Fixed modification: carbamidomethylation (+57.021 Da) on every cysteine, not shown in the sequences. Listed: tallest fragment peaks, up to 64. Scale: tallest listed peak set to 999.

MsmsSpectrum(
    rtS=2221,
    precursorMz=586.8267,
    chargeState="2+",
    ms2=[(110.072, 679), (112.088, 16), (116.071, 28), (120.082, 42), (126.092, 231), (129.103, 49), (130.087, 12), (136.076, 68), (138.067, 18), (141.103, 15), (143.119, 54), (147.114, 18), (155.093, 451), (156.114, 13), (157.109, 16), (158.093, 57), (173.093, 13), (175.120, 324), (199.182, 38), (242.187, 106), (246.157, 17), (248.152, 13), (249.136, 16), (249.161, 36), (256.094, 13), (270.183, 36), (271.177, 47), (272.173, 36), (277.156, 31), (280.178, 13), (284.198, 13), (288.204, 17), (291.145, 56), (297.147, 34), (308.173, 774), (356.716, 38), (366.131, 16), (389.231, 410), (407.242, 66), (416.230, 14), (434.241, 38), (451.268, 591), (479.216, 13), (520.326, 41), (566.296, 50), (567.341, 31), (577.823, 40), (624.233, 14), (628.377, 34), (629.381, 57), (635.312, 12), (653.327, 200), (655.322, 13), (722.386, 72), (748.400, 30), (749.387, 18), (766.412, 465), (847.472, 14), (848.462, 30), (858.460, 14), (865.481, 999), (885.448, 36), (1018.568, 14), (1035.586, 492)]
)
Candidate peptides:
- HK[Acetyl]VLSDYLR: moderate, 80%
- [Acetyl]-HKVLSDYLR: very weak, 15%
The peaks do not settle the modification site.
Source protein: Phosphoethanolamine/phosphocholine phosphatase (PHOSPHO1, Q8TCT1); Residues: 178-186; Measured neutral mass: 1171.639 Da
Fragment matches under the best match: 865.481 (y7), 308.173 (b2), 110.072 (immonium H), 451.268 (y3), 1035.586 (y8), 766.412 (y6), 389.231 (b3-H2O), 175.120 (y1), 126.092 (immonium K(ac)-NH3), 653.327 (y5), 242.187 (internal K[Acetyl]V-CO), 722.386 (b6), 136.076 (immonium Y), 407.242 (b3), 158.093 (y1-NH3), 291.145 (b2-NH3), 143.119 (immonium K(ac)), 566.296 (y4), 271.177 (y2-NH3), 520.326 (b4), 577.823 (precursor-H2O++), 434.241 (y3-NH3), 249.161 (internal YL-CO), 270.183 (internal K[Acetyl]V), 885.448 (b7), 277.156 (internal YL), 748.400 (y6-H2O), 848.462 (y7-NH3), 749.387 (y6-NH3), 288.204 (y2), 366.131 (internal SDY), 157.109 (y1-H2O), 112.088 (immonium R-NH3), 1018.568 (y8-NH3), 847.472 (y7-H2O), 479.216 (internal LSDY), 280.178 (a2), 635.312 (y5-H2O)

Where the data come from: Sample from Homo sapiens. Proteins were subjected to digestion with trypsin. How were the ions fragmented? By HCD.